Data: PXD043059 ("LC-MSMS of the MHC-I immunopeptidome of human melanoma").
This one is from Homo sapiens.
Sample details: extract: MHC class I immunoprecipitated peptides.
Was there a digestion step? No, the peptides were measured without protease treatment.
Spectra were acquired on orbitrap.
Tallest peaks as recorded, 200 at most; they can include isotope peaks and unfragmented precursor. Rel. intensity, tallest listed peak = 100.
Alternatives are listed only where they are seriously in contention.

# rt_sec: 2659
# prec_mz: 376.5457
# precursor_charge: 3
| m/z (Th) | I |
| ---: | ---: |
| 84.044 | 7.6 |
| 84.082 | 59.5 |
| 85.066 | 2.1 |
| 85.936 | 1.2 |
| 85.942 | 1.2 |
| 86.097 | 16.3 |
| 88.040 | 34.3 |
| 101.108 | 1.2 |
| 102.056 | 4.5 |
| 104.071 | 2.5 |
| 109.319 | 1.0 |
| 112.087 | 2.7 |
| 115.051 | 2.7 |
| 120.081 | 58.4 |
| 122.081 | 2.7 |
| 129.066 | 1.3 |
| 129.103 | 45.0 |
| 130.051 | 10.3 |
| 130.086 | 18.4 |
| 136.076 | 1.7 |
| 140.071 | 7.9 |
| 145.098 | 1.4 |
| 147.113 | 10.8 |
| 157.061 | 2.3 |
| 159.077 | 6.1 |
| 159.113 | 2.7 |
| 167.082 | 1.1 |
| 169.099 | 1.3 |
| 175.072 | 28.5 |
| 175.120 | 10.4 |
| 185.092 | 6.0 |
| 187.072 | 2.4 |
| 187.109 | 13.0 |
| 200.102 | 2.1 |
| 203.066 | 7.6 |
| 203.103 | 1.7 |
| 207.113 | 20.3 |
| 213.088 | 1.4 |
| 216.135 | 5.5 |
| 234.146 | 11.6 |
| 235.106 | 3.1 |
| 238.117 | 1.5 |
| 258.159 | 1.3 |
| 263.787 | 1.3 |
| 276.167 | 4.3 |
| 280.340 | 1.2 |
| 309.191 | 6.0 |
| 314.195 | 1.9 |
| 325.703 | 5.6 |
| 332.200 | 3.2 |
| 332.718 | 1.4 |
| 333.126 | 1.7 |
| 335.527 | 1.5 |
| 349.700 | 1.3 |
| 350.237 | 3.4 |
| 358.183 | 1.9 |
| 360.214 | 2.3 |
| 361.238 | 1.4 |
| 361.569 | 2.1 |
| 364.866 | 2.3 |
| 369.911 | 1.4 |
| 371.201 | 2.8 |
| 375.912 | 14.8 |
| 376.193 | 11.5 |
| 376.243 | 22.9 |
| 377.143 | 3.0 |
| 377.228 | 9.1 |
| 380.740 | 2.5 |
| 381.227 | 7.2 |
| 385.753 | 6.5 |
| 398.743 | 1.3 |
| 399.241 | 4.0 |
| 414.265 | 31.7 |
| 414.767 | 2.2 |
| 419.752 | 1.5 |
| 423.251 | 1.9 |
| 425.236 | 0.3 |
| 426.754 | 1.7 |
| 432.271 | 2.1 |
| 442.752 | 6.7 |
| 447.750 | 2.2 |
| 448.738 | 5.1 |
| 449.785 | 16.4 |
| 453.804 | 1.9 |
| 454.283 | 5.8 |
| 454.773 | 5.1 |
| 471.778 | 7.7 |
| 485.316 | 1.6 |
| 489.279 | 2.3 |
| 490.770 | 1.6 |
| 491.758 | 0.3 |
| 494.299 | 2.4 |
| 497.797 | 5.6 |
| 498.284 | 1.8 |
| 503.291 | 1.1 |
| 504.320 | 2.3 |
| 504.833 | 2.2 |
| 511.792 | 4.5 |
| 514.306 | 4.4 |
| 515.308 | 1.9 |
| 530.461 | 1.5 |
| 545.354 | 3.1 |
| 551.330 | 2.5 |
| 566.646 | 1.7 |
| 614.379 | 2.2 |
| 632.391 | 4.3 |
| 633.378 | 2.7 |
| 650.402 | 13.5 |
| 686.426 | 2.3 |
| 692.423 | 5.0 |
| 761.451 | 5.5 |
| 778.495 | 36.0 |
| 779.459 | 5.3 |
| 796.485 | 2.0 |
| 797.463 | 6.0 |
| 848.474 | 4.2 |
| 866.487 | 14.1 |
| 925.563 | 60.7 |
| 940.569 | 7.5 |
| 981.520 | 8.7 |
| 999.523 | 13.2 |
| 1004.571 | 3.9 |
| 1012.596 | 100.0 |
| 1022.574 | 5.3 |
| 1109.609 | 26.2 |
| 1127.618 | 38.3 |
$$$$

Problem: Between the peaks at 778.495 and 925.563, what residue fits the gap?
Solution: Here the gap is 147.068, a match for phenylalanine (F) with its residue mass of 147.068.

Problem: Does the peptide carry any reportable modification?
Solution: Nope.

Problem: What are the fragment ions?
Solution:
mz,ion
147.113,y1 +K
234.146,y2 +S
494.299,y4 +IF
650.402,y5 +R
325.703,y5^2
778.495,y6 +K
925.563,y7 +F
309.191,y7^3
1012.596,y8 +S
203.066,b2 +DS
447.750,b7^2
981.520,b8 +S
129.103,y1-H2O
130.086,y1-NH3
216.135,y2-H2O
632.391,y5-H2O
633.378,y5-NH3
454.283,y7-H2O^2
454.773,y7-NH3^2
497.797,y8-H2O^2
498.284,y8-NH3^2
88.040,a1
175.072,a2
1127.618,precursor
207.113,int(SF-CO)
235.106,int(SF)
432.271,int(FKR)
545.354,int(FKRI)
84.082,immonium K-NH3
86.097,immonium L/I
101.108,immonium K
112.087,immonium R-NH3
120.081,immonium F

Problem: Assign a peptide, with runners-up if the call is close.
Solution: DSFKRIFSK 99%